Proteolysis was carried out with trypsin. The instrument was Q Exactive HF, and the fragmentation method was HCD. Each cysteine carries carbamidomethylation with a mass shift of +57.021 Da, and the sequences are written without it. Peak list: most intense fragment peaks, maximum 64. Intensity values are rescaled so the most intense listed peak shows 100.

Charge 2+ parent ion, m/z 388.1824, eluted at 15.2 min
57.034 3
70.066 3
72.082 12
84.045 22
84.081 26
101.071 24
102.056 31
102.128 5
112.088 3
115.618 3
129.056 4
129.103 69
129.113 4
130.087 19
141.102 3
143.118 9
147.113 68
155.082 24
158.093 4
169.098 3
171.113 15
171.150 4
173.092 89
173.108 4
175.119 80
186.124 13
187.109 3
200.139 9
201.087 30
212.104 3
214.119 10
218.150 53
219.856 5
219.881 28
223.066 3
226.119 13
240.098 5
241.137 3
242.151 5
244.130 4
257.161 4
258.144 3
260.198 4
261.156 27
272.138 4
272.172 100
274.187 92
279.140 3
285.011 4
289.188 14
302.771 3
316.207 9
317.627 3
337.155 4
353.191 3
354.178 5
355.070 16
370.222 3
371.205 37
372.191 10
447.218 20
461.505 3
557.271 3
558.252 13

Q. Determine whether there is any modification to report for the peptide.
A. No, none to report.

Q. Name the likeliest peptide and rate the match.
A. AEQGENK
Probability: 0.95

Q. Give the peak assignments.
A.
173.09	a2
129.10	y1-H2O
147.11	y1
102.06	E immonium
201.09	b2
261.16	y2
84.08	K-NH3 immonium
101.07	Q immonium
84.05	E-H2O immonium
447.22	y4
130.09	y1-NH3
558.25	y5-NH3
372.19	y3-H2O
244.13	y2-NH3
279.14	y5-H2O++
557.27	y5-H2O